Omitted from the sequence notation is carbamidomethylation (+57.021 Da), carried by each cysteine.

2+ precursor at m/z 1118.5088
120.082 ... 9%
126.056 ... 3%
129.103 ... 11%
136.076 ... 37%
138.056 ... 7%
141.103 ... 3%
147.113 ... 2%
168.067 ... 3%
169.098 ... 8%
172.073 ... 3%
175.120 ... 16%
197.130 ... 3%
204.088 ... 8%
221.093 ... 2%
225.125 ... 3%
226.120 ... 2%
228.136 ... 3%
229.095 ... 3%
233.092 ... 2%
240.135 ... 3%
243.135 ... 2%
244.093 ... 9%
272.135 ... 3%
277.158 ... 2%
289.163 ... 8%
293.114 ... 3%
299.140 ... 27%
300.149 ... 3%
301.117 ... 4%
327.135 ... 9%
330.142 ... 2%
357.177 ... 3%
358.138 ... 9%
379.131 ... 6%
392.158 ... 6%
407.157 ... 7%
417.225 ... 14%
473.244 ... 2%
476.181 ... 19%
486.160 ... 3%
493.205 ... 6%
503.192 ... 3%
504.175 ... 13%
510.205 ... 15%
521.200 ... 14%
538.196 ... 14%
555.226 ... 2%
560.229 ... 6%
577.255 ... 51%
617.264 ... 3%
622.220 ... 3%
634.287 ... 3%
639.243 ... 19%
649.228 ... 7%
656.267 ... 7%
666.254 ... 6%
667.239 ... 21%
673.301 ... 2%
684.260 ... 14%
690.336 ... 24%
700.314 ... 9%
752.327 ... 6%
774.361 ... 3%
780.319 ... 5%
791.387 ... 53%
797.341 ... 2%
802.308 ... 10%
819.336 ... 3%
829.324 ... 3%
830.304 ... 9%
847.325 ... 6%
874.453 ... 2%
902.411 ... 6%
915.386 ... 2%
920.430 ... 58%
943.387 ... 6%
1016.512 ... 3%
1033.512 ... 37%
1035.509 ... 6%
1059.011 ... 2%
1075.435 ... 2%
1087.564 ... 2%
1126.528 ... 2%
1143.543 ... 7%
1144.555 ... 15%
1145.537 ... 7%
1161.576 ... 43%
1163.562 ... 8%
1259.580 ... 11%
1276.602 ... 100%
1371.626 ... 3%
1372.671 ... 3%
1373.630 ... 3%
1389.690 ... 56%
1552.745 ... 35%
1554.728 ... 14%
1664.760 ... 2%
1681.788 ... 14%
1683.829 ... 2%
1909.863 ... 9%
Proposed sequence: YYGGNEYIDQLETLCQNR - 0.99
Chemical formula: C96H142N26O34S | Neutral mass: 2235.003 Da | Residues the ladder does not order: G3-N5
Identified fragments: 1276.602: y10 | 920.430: y7 | 1389.690: y11 | 791.387: y6 | 577.255: y4 | 1161.576: y9 | 1033.512: y8 | 136.076: immonium Y | 1552.745: y12 | 299.140: a2 | 690.336: y5 | 667.239: b6-NH3 | 175.120: y1 | 1144.555: y9-NH3 | 684.260: b6 | 538.196: b5-NH3 | 417.225: y3 | 1681.788: y13 | 1259.580: y10-NH3 | 830.304: b7-NH3 | 1909.863: y16 | 327.135: b2 | 358.138: int GGNE | 244.093: int NE | 289.163: y2 | 407.157: int NEY | 656.267: a6 | 1143.543: y9-H2O | 847.325: b7 | 902.411: y7-H2O | 392.158: int YGGN | 560.229: y4-NH3 | 666.254: b6-H2O | 943.387: b8-NH3 | 301.117: int GNE | 829.324: b7-H2O | 774.361: y6-NH3 | 229.095: int GGN | 819.336: a7 | 272.135: y2-NH3 | 357.177: int IDQ | 293.114: int EY | 225.125: int LE-H2O | 1372.671: y11-NH3 | 172.073: int GN | 1664.760: y13-NH3 | 555.226: b5 | 221.093: int YG | 673.301: y5-NH3 | 1075.435: b9 | 243.135: int LE | 277.158: int YI

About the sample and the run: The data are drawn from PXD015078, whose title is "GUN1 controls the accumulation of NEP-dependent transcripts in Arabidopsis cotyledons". The specimen is from Arabidopsis thaliana. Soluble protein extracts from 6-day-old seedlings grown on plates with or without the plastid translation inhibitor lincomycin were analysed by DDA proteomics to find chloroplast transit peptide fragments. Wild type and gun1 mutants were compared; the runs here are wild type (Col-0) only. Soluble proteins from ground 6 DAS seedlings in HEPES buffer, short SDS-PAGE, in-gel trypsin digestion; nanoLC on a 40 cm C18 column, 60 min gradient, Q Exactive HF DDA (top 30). Experimental condition: strain: Col-0; genotype: wild type; material: seedlings (cotyledons); treatment: none (no lincomycin); time: 6 days after sowing; extract: soluble protein fraction. The enzyme used for digestion was trypsin.